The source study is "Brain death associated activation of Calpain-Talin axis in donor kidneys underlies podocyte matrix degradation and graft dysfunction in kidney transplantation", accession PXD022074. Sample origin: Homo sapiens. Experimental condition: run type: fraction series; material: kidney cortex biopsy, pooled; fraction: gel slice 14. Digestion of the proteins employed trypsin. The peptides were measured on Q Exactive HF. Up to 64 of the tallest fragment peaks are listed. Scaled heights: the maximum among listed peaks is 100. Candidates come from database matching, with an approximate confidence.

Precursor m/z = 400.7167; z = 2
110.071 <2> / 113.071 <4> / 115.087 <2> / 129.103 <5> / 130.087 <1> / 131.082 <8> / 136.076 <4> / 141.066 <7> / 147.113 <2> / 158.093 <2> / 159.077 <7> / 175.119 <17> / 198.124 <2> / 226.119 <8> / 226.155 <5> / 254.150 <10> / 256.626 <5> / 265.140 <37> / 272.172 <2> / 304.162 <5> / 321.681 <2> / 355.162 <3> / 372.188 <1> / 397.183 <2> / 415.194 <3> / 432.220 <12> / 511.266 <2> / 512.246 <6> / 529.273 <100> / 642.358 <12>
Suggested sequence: GTLPQER - near certain
Mass error: +0.0 ppm | Bond coverage: 5 of 6 | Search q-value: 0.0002 | Organism: Homo sapiens
Identified fragments:
110.071 <2> <unassigned> / 113.071 <4> <unassigned> / 115.087 <2> <unassigned> / 129.103 <5> <unassigned> / 130.087 <1> <unassigned> / 131.082 <8> <a2> / 136.076 <4> <unassigned> / 141.066 <7> <b2-H2O> / 147.113 <2> <unassigned> / 158.093 <2> <y1-NH3> / 159.077 <7> <b2> / 175.119 <17> <y1> / 198.124 <2> <internal-PQ-CO> / 226.119 <8> <internal-PQ> / 226.155 <5> <unassigned> / 254.150 <10> <b3-H2O> / 256.626 <5> <y4-NH3++> / 265.140 <37> <y4++> / 272.172 <2> <unassigned> / 304.162 <5> <y2> / 321.681 <2> <y5++> / 355.162 <3> <internal-PQE> / 372.188 <1> <unassigned> / 397.183 <2> <unassigned> / 415.194 <3> <y3-NH3> / 432.220 <12> <y3> / 511.266 <2> <y4-H2O> / 512.246 <6> <y4-NH3> / 529.273 <100> <y4> / 642.358 <12> <y5>